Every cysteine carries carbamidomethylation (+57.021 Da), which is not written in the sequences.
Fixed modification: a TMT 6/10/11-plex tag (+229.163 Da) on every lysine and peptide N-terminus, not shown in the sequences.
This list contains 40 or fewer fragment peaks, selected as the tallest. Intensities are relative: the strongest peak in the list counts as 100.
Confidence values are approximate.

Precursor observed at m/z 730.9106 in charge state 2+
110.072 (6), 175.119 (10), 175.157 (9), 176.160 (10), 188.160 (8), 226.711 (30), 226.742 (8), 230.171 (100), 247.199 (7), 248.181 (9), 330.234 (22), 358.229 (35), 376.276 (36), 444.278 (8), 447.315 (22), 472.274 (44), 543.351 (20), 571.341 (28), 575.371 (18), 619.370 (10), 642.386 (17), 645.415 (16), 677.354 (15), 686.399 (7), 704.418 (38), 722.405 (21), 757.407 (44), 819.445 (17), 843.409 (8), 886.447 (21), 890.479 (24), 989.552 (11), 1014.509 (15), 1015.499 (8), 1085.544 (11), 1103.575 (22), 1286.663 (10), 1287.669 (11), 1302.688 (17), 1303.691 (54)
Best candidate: QNVADEQAK [90%]
PTMs: only the fixed ones; Formula: C56[13C]8H107N15[15N]2O21; Calculated mass: 1459.8037 Da; Error: +2.0 ppm; Matched intensity: 71%; Cleavages seen: 8 of 8; Residues the ladder does not order: none
Fragment ions: 376.276 y1, 447.315 y2, 575.371 y3, 704.418 y4, 819.445 y5, 890.479 y6, 989.552 y7, 1103.575 y8, 358.229 b1, 472.274 b2, 571.341 b3, 642.386 b4, 757.407 b5, 886.447 b6, 1014.509 b7, 1085.544 b8, 686.399 y4-H2O, 330.234 a1, 444.278 a2, 543.351 a3, 722.405 p-NH3^2, 230.171 tag ion, 1015.499 b7 iso1

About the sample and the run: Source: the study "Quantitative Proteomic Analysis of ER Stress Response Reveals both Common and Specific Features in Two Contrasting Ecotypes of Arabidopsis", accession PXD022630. Source organism: Arabidopsis thaliana. Sample details: material: whole seedlings. Protease: trypsin. MS instrument: Q Exactive | fragmentation: HCD.